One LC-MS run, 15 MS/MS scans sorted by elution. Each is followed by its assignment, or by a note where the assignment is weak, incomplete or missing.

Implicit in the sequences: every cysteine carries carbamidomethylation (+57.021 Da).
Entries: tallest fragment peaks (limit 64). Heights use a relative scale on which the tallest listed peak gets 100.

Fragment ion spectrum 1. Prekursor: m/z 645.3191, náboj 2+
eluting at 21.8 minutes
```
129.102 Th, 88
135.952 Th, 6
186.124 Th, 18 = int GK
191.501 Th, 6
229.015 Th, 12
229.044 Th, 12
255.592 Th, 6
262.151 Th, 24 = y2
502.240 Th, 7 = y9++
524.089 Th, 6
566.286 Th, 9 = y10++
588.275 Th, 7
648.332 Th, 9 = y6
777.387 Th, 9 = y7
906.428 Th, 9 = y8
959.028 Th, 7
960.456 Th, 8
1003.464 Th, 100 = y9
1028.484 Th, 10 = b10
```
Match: TGKPEEASLDSR
Posterior probability: 99%
Modifications: none; Molecular formula: C52H88N16O22; Calculated monoisotopic mass: 1288.6259 Da; Explained intensity: 55%; Taxon: Homo sapiens

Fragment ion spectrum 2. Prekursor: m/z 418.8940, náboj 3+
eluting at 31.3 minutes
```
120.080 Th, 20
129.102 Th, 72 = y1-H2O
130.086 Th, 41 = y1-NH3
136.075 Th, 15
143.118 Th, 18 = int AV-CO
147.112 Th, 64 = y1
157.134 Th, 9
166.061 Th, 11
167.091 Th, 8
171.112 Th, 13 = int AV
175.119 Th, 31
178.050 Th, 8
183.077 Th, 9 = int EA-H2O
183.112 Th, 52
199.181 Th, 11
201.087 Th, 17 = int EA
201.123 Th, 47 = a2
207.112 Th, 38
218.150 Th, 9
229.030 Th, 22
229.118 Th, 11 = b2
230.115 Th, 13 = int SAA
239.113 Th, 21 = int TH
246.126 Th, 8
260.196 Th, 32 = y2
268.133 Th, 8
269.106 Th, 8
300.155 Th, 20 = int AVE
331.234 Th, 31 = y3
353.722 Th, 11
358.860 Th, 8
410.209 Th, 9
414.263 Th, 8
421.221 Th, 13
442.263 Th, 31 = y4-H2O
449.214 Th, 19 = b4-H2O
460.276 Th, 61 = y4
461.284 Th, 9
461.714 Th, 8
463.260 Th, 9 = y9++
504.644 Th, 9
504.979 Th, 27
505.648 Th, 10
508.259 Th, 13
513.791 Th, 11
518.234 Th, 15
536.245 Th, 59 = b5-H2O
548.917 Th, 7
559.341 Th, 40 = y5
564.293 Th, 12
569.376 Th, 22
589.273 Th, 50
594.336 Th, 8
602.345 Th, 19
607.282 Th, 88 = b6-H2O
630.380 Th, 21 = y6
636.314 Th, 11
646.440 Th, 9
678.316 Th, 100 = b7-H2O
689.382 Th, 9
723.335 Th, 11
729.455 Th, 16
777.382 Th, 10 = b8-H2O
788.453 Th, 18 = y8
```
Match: EVTHSAAVEALK
Posterior probability: 99%
Modifications: none; Molecular formula: C54H91N15O19; Calculated monoisotopic mass: 1253.6616 Da; Explained intensity: 60%; Taxon: Homo sapiens

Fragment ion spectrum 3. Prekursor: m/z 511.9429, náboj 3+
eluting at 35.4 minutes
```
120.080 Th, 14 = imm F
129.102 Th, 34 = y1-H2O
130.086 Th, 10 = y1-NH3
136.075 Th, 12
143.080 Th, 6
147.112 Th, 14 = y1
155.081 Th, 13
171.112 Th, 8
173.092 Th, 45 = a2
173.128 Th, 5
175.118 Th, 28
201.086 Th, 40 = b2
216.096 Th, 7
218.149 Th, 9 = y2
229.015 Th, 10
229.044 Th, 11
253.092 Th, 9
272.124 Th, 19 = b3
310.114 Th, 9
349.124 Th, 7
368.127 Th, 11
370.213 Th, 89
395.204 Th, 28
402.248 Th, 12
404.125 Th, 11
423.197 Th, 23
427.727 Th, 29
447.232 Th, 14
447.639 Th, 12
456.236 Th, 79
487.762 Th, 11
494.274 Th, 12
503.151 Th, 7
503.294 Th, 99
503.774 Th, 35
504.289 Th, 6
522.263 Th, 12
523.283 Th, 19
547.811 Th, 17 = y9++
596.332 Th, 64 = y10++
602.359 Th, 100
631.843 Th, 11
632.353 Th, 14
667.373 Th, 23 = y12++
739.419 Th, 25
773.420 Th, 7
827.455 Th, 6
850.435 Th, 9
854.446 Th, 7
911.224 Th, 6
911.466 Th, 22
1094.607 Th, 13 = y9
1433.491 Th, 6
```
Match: AEAAPPLRPEHFAK
Posterior probability: 90%
Modifications: none; Molecular formula: C70H108N20O19; Calculated monoisotopic mass: 1532.8100 Da; Explained intensity: 26%; Taxon: Homo sapiens

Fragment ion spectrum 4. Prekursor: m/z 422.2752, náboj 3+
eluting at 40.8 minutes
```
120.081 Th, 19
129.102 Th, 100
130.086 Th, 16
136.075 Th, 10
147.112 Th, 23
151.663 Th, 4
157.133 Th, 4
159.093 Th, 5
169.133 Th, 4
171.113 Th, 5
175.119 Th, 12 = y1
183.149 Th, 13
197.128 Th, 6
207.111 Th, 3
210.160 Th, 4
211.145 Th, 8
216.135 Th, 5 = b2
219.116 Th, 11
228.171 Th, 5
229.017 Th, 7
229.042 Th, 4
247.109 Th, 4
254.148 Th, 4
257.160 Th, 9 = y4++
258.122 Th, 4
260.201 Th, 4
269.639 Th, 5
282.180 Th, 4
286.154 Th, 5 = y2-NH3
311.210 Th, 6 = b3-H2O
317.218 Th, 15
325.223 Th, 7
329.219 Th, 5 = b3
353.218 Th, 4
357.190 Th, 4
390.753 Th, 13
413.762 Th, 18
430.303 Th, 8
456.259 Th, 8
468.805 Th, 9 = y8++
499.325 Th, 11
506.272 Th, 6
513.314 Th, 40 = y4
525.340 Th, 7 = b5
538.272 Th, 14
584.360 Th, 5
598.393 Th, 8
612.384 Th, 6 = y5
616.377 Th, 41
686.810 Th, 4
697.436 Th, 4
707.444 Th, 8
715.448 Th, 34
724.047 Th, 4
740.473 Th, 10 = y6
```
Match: SKLPVKVPLQR
Posterior probability: 99%
Modifications: none; Molecular formula: C58H105N17O14; Calculated monoisotopic mass: 1263.8027 Da; Explained intensity: 19%; Taxon: Homo sapiens
Looks chimeric with: KVWIGIK (2+, m/z 422.28): 147.112: y1 | 228.171: b2 | 317.218: y3 | 430.303: y4 | 584.360: b5 | 697.436: b6 | 715.448: y6

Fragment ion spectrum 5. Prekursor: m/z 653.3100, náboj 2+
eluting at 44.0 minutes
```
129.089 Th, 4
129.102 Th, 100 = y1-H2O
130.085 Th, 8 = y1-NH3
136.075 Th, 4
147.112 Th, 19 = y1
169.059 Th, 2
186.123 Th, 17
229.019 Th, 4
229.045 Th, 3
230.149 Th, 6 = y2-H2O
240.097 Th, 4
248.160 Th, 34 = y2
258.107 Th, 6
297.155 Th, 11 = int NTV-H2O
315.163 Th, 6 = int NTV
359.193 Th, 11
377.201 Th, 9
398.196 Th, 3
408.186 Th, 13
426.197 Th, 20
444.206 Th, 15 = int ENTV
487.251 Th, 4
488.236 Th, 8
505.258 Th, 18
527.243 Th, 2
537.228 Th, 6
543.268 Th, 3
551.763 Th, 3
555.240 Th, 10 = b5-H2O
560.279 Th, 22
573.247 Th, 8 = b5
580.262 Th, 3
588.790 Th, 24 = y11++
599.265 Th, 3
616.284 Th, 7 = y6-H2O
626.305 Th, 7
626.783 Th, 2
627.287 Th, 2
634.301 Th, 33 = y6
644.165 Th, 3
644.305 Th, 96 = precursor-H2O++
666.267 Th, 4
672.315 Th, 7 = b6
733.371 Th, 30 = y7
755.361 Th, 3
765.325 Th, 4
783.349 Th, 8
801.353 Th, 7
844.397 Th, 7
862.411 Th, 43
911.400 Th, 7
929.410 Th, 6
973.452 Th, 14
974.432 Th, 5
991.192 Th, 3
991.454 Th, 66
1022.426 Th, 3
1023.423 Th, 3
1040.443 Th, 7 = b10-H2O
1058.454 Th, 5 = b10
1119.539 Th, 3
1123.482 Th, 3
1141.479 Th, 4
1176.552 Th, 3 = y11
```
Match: EENTVVSSDPTK
Posterior probability: 90%
Modifications: none; Molecular formula: C53H88N14O24; Calculated monoisotopic mass: 1304.6096 Da; Explained intensity: 53%; Taxon: Homo sapiens

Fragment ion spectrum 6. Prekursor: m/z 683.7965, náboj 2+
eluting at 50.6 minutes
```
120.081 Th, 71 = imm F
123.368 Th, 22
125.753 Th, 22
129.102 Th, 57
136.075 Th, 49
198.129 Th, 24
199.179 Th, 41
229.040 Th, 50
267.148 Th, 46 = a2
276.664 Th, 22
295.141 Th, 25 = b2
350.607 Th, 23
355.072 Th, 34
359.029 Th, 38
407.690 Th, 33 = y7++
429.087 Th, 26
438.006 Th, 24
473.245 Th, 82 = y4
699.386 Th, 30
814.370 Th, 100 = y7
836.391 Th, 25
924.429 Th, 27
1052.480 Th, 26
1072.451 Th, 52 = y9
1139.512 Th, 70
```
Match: FFEEPEDPSNR
Posterior probability: 90%
Modifications: none; Molecular formula: C60H83N15O22; Calculated monoisotopic mass: 1365.5837 Da; Explained intensity: 40%; Taxon: Homo sapiens

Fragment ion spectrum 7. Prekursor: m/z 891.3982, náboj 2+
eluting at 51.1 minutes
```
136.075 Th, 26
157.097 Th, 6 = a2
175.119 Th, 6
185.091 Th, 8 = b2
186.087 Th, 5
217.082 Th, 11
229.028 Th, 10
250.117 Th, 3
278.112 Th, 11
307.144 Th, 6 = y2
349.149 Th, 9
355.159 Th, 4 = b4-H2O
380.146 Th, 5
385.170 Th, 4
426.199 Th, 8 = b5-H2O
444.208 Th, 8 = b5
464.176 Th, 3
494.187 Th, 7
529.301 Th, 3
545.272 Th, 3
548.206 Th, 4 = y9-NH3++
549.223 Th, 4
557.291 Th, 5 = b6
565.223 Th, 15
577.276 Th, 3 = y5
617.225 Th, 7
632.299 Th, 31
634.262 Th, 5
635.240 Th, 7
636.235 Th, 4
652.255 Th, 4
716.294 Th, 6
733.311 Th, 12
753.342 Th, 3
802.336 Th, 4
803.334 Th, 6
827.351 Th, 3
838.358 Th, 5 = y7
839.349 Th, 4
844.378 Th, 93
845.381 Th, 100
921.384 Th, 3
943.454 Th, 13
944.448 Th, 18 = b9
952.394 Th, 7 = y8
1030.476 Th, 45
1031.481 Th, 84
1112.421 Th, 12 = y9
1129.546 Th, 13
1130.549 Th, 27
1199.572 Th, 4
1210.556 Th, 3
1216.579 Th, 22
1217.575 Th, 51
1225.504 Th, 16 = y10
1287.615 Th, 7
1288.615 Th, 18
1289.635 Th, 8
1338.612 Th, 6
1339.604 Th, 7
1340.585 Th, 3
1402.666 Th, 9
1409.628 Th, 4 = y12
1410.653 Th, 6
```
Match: SPSTAILCNTCGNVCK
Posterior probability: 90%
Modifications: only the fixed ones; Molecular formula: C70H120N22O26S3; Calculated monoisotopic mass: 1780.7906 Da; Explained intensity: 13%; Taxon: Homo sapiens
Looks chimeric with: TDYNASVSVPDSSGPER (2+, m/z 890.90): 175.119: y1 | 217.082: b2 | 380.146: b3 | 494.187: b4 | 565.223: b5 | 632.299: y6 | 652.255: b6 | 844.378: y8 | 1030.476: y10 | 1129.546: y11 | 1216.579: y12 | 1287.615: y13

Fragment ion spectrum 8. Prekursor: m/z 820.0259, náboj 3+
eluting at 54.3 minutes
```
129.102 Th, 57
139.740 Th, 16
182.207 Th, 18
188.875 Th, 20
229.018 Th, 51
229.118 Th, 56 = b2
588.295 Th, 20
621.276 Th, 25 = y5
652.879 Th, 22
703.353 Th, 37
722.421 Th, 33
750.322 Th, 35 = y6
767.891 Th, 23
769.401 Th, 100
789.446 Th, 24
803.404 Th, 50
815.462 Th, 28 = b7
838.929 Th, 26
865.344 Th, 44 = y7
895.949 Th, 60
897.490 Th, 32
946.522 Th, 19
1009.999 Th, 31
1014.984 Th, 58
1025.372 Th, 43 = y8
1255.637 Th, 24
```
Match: VEVKPYVLDDQM[Oxidation]CDECQGTR
Posterior probability: 90%
Modifications: oxidation on M12; Molecular formula: C100H160N28O38S3; Calculated monoisotopic mass: 2457.0610 Da; Explained intensity: 24%; Taxon: Homo sapiens

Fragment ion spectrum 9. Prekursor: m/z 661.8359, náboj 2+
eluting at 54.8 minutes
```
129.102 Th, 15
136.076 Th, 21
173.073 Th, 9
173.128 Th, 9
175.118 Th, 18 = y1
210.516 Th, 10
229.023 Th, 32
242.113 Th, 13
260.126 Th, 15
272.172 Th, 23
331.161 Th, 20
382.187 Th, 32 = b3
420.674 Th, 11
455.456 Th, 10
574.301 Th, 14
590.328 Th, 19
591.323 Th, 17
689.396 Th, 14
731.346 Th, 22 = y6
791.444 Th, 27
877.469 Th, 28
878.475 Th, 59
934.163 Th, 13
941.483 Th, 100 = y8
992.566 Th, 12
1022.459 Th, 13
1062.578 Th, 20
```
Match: MIHPIPADSWR
Posterior probability: 90%
Modifications: none; Molecular formula: C60H91N17O15S; Calculated monoisotopic mass: 1321.6601 Da; Explained intensity: 29%; Taxon: Homo sapiens
Looks chimeric with: TSAALSTVGSAISR (2+, m/z 660.86): 260.126: b3 | 331.161: b4 | 590.328: y6 | 689.396: y7 | 877.469: y9

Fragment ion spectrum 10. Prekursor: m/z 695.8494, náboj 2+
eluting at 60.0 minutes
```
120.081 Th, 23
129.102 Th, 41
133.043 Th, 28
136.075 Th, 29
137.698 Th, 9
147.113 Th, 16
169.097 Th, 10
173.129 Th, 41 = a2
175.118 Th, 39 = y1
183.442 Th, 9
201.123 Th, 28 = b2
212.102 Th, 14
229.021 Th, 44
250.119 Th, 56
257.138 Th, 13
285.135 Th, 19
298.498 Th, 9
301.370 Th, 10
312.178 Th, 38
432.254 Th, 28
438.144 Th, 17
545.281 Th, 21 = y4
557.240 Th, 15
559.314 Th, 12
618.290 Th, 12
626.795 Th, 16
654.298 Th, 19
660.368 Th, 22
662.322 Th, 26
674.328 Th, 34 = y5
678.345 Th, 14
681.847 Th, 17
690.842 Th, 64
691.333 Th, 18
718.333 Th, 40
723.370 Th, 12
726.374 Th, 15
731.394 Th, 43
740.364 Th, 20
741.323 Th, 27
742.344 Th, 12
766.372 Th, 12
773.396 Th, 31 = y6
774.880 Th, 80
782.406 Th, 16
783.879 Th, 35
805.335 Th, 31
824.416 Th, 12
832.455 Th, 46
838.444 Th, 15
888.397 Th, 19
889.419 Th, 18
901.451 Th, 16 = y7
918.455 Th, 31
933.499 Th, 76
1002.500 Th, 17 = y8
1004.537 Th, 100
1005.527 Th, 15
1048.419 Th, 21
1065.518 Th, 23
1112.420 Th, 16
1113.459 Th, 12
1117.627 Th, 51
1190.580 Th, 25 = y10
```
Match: SLSTTQVESPWR
Posterior probability: 90%
Modifications: none; Molecular formula: C60H95N17O21; Calculated monoisotopic mass: 1389.6888 Da; Explained intensity: 15%; Taxon: Homo sapiens
Looks chimeric with: HFNTGPKPNSTAAGVSVIATTALDKER (4+, m/z 696.37): 285.135: b2 | 432.254: y3 | 654.298: b6 | 660.368: y5 | 832.455: y7 | 933.499: y8 | 1004.537: y9 | 1117.627: y10

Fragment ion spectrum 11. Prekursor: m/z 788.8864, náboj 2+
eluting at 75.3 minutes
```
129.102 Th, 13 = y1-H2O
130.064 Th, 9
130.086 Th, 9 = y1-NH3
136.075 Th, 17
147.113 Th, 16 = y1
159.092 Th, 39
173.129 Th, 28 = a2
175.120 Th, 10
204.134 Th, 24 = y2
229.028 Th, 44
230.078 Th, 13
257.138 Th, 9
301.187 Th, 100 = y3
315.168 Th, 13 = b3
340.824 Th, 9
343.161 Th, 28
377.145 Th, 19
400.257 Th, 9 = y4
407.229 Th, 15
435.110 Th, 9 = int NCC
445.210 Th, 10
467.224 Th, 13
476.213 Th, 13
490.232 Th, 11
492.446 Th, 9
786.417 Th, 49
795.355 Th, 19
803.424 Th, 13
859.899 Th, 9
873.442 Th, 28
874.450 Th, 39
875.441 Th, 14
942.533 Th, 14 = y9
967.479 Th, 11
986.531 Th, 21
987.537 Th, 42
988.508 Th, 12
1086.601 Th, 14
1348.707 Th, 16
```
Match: SINCCVGLCLVPGK
Posterior probability: 90%
Modifications: only the fixed ones; Molecular formula: C65H113N19O20S3; Calculated monoisotopic mass: 1575.7571 Da; Explained intensity: 30%; Taxon: Homo sapiens
Looks chimeric with: INDFVLSPGPQPYK (2+, m/z 787.91): 343.161: b3 | 407.229: y3 | 490.232: b4 | 786.417: y7 | 873.442: y8 | 986.531: y9

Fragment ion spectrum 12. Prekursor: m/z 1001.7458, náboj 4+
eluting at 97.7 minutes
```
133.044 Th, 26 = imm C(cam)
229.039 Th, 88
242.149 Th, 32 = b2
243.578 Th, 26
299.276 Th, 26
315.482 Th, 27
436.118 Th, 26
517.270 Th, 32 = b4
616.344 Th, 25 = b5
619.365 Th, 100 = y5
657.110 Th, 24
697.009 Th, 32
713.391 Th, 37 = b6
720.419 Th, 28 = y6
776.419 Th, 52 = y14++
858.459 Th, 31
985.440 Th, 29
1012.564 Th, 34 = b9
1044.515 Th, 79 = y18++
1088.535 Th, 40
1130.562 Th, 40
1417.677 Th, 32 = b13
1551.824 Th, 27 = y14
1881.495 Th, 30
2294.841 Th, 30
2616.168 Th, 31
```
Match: LQFQVPEGLCASSPTLTSPM[Oxidation]EYPSPVNSLHTPPLHR
Posterior probability: 90%
Modifications: oxidation on M20; Molecular formula: C177H275N47O55S2; Calculated monoisotopic mass: 4002.9608 Da; Explained intensity: 51%; Taxon: Homo sapiens

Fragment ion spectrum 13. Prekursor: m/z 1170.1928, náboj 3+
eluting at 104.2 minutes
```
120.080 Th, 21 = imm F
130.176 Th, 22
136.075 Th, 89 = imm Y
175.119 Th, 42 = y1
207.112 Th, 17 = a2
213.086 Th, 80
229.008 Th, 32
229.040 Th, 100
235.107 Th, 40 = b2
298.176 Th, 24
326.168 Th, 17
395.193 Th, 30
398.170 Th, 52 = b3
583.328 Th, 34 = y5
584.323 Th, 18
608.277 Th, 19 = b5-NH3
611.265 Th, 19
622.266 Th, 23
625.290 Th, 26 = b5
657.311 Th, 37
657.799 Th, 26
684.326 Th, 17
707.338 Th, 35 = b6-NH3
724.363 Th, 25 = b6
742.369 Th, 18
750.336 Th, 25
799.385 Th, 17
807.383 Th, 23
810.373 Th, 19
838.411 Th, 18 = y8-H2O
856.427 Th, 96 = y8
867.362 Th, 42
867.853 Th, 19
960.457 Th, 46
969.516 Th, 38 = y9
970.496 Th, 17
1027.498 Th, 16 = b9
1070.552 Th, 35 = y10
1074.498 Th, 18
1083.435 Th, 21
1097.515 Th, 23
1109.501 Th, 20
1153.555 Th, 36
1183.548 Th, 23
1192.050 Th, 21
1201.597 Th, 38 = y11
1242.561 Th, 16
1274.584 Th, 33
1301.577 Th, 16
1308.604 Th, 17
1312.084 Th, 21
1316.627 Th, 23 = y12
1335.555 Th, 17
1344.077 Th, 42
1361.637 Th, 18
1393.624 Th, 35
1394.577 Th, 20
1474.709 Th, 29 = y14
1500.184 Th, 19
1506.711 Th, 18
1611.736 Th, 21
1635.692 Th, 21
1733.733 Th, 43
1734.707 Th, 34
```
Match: YAYLNVVGM[Oxidation]VGSIDNDFCGTDMTIGTDSALHR
Posterior probability: 90%
Modifications: oxidation on M9; Molecular formula: C149H230N40O52S3; Calculated monoisotopic mass: 3507.5745 Da; Explained intensity: 36%; Taxon: Homo sapiens

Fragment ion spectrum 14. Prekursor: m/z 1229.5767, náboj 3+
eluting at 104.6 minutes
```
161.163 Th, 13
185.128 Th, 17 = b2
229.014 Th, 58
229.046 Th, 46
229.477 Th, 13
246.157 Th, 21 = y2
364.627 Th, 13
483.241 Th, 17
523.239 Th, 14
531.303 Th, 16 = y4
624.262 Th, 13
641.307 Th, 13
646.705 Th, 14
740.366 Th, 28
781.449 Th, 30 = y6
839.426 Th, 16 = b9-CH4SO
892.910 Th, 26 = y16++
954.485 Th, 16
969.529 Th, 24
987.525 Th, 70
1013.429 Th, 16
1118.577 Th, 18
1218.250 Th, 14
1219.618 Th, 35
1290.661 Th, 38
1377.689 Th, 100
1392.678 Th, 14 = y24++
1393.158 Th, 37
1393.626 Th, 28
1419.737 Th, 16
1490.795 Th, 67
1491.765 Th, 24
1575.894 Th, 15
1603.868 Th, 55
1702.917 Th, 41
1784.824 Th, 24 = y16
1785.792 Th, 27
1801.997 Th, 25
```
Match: IAGTNAEVM[Oxidation]PAQWEFQIGPCEGISMGDHLWVAR
Posterior probability: 60%

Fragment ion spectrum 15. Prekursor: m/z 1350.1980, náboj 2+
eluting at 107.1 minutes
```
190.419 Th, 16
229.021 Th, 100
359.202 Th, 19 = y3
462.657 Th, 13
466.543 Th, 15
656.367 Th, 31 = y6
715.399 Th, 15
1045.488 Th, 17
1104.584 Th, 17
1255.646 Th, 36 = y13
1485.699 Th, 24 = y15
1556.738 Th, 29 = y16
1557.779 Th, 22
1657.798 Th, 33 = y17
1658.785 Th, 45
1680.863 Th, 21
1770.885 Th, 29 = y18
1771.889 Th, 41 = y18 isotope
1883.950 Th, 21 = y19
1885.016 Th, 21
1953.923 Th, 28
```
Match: SASVSALSLIITADDGSGGPLMSPLSPR
Posterior probability: 90%
Modifications: none; Molecular formula: C115H195N31O41S; Calculated monoisotopic mass: 2698.3847 Da; Explained intensity: 44%; Taxon: Homo sapiens

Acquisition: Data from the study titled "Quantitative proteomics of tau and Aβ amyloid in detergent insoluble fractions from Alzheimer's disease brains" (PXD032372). The biological material was derived from Homo sapiens. Experimental condition: material: frontal cortex; clinical group: Alzheimer's disease. enzyme=trypsin. Instrument: Orbitrap Eclipse; fragmentation: HCD.